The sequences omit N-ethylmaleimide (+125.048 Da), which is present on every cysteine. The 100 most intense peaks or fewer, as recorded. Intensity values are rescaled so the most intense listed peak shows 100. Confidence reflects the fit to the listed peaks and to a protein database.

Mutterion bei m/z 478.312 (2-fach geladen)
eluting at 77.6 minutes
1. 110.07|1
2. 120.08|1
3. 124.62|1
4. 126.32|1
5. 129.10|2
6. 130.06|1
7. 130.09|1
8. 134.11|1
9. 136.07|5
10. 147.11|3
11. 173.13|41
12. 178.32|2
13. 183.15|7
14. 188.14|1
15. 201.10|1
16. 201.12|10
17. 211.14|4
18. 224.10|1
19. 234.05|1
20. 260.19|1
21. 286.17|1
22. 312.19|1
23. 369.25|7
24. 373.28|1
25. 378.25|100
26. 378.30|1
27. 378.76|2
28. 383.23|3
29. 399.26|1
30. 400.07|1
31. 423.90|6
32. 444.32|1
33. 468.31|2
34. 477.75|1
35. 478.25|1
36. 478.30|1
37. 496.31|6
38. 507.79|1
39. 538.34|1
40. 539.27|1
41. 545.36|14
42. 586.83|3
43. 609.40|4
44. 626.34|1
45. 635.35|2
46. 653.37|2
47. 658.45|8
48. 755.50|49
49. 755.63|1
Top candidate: SLPLTALLK
How sure: 99%
Formula: C45H82N10O12; Monoisotopic mass: 954.6114 Da; Observed mass: 954.609 Da; Residues the ladder does not order: S1-L2
Explained peaks: 147.11 y1 | 260.19 y2 | 373.28 y3 | 444.32 y4 | 545.36 y5 | 658.45 y6 | 755.50 y7 | 378.25 y7^2 | 201.12 b2 | 129.10 y1-H2O | 130.09 y1-NH3 | 369.25 y7-H2O^2 | 173.13 a2 | 183.15 int(LP-CO) | 211.14 int(LP) | 286.17 int(LTA) | 312.19 int(PLT) | 383.23 int(PLTA) | 399.26 int(LTAL) | 496.31 int(PLTAL) | 609.40 int(PLTALL) | 378.76 y7^2 M+1

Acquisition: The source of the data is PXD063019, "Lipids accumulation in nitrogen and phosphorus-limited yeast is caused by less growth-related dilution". The study's record names Yarrowia lipolytica and Rhodotorula toruloides. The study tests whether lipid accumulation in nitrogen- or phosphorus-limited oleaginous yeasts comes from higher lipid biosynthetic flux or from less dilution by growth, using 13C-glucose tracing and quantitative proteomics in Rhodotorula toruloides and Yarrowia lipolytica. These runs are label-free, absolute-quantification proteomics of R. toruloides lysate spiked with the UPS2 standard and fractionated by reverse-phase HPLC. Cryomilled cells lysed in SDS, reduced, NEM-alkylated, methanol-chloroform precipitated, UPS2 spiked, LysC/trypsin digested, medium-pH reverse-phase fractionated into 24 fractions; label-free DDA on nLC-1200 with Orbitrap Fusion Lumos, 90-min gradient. Proteolysis: trypsin. Frag. method: HCD.